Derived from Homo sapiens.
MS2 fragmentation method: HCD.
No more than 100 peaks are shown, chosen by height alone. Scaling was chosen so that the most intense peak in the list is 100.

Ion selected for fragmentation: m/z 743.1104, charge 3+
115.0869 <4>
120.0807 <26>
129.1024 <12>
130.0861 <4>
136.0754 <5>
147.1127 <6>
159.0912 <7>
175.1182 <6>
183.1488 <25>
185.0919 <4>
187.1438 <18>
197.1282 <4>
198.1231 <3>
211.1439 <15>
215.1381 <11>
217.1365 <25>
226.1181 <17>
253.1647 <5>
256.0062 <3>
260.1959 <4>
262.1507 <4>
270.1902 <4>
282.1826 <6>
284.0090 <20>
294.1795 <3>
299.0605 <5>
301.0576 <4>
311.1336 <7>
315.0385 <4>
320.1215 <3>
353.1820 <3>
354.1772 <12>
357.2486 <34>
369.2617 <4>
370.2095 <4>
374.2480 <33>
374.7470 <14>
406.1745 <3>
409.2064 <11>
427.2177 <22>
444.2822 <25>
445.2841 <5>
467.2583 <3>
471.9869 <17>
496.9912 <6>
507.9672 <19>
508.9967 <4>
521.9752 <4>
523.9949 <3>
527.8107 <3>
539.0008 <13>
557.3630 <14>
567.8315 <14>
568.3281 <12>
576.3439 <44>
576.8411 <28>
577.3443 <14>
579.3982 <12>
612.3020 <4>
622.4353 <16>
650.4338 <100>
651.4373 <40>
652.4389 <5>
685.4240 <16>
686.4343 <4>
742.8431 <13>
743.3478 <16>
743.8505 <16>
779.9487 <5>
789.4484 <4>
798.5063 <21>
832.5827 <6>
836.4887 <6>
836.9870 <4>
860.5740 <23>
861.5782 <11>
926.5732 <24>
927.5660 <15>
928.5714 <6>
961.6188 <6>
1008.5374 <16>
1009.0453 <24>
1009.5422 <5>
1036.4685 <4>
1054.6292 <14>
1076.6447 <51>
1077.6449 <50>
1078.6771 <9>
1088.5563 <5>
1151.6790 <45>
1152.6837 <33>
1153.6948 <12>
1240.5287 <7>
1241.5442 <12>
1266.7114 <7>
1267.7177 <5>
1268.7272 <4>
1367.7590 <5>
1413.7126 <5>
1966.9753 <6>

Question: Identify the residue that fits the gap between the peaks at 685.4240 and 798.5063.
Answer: The difference is 113.0823, which corresponds to leucine or isoleucine (L/I), residue mass 113.0841.

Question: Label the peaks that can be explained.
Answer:
ion	m/z
b6	650.4338
b10	1076.6447
b10 isotope	1077.6449
y10	1151.6790
y10 2+	576.3439
b6 isotope	651.4373
y3	357.2486
y10 isotope	1152.6837
b7 2+	374.2480
y10 2+ isotope	576.8411
int. PL-CO	183.1488
y4	444.2822
y8	926.5732
b8	860.5740
int. PITD	427.2177
y7	798.5063
int. IT-CO	187.1438
int. PQ	226.1181
a6	622.4353
y6	685.4240
int. PL	211.1439
y9	1054.6292
y5	557.3630
b7 2+ isotope	374.7470
y10 2+ 2nd isotope	577.3443
y10-NH3 2+	567.8315
b5	579.3982
int. PQQ	354.1772
y10-NH3 2+ isotope	568.3281
y10 2nd isotope	1153.6948
y1-H2O	129.1024
b8 isotope	861.5782
int. IT	215.1381
y11	1266.7114
y1	147.1127
b9	961.6188
int. PLA	282.1826
y12	1367.7590
y4 isotope	445.2841
b6 2nd isotope	652.4389
y11 isotope	1267.7177
b2-NH3	253.1647
y2	260.1959
y11 2nd isotope	1268.7272
int. QQL	370.2095
b3	369.2617
int. SP	185.0919
b2	270.1902
y1-NH3	130.0861
y14 2+	789.4484
int. VP	197.1282
int. PQ-CO	198.1231
y9 2+	527.8107
int. PQQL	467.2583

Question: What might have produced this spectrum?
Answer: LRVPLAPITDPQQLQLSPLK 99%

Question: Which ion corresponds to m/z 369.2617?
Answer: m/z 369.2617 is labelled b3, which refers to the first 3 residues (LRV), charge 1+.

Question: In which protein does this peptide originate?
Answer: Ribonucleoside-diphosphate reductase subunit M2 (RRM2, P31350), residues 4 to 23.

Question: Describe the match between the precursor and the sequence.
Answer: Calc. m/z 743.1106, error -0.3 ppm.